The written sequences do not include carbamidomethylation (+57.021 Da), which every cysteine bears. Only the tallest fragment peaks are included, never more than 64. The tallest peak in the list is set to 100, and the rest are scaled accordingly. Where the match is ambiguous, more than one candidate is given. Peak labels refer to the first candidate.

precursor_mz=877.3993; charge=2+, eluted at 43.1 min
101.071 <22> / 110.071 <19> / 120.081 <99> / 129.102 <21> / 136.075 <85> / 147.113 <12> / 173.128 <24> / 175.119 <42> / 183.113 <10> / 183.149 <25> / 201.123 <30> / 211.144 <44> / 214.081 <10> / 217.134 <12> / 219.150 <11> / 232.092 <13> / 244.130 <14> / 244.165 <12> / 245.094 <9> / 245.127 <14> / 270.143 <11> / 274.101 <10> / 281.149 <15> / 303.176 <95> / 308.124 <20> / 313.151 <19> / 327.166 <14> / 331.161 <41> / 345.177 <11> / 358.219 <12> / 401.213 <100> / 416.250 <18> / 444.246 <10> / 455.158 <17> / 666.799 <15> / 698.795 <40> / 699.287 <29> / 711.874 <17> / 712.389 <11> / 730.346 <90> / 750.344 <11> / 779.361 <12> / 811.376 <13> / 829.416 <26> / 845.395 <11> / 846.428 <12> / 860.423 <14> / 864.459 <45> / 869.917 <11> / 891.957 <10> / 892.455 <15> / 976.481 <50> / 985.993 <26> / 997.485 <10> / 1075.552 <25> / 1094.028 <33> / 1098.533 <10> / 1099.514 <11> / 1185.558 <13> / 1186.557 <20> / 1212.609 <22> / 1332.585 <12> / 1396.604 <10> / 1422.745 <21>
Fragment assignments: 175.119 [y1+], 401.213 [y3+], 750.344 [y6+], 1396.604 [y11+], 698.795 [y11++], 211.144 [b2+], 1332.585 [y11-CH4SO+], 666.799 [y11-CH4SO++], 183.149 [a2+], 845.395 [precursor-CH4SO++], 120.081 [imm F], 136.075 [imm Y]
Assignment: LPFPM[Oxidation]ECLYADPER (90%)
PTMs: oxidation on M5; Elemental formula: C78H116N18O24S2; Matched intensity: 32%; Residues the ladder does not order: L1-P2, P4-L8, Y9-D11, P12-E13
Another precursor seems to contribute: ISSGVSEGMTTGTPIHVFVPNTDQR, charge 3, m/z 877.44; its peaks: 201.123 [b2+], 303.176 [y2+], 345.177 [b4+], 444.246 [b5+], 730.346 [y6+], 829.416 [y7+], 976.481 [y8+], 1075.552 [y9+], 1212.609 [y10+], 1422.745 [y12+]

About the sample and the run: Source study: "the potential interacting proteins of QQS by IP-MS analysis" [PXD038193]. Source organism: Arabidopsis thaliana. Recorded for this sample: material: anthers; time: flower stage 12-15; genotype: QQS overexpression (35S:QQS-Flag); extract: anti-FLAG immunoprecipitation. Protease: trypsin. Peptides were fragmented with HCD and the spectra were recorded on LTQ.